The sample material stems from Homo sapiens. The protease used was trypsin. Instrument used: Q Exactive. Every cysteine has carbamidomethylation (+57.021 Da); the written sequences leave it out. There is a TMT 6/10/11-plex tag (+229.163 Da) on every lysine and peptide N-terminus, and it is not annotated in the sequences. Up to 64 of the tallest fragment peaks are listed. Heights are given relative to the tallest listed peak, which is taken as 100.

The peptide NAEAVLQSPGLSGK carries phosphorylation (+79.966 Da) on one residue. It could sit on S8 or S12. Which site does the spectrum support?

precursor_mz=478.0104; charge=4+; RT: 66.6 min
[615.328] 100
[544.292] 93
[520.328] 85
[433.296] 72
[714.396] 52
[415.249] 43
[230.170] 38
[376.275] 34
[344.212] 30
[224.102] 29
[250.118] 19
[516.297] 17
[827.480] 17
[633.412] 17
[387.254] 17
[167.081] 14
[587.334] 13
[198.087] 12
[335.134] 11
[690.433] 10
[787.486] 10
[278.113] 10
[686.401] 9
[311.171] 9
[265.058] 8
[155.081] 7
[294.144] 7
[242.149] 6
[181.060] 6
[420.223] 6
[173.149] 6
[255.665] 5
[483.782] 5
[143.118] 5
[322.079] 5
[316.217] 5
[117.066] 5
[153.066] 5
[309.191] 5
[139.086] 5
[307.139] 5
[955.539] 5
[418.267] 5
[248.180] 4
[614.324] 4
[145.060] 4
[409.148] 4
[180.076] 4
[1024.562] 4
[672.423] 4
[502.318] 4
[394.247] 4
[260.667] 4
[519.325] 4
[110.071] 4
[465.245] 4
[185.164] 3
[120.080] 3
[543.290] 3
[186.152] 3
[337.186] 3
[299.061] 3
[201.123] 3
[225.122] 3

There is a fit between y3 at 520.328, y4 at 633.412 and y5 at 690.433 and S8, and none between y3 at 520.328, y4 at 633.412 and y5 at 690.433 and S12. The position is S8, as in NAEAVLQS[+79.9663]PGLSGK.

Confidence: 99%
Fragment ions:
y1: 376.275
y2: 433.296
y3: 520.328
y3(2+): 260.667
y4: 633.412
y5: 690.433
y6: 787.486
y6(2+): 394.247
b1: 344.212
b2: 415.249
b3: 544.292
b4: 615.328
b5: 714.396
b6: 827.480
b7: 955.539
y3-H2O: 502.318
y5-H2O: 672.423
b8-H3PO4: 1024.562
a1: 316.217
a2: 387.254
a3: 516.297
a4: 587.334
a5: 686.401
int(SG-CO): 117.066
int(SG): 145.060
int(PG): 155.081
int(LS): 201.123
int(LQ): 242.149
int(S[+79.9663]P): 265.058
int(S[+79.9663]PG): 322.079
int(LQS[+79.9663]): 409.148
whole tag: 230.170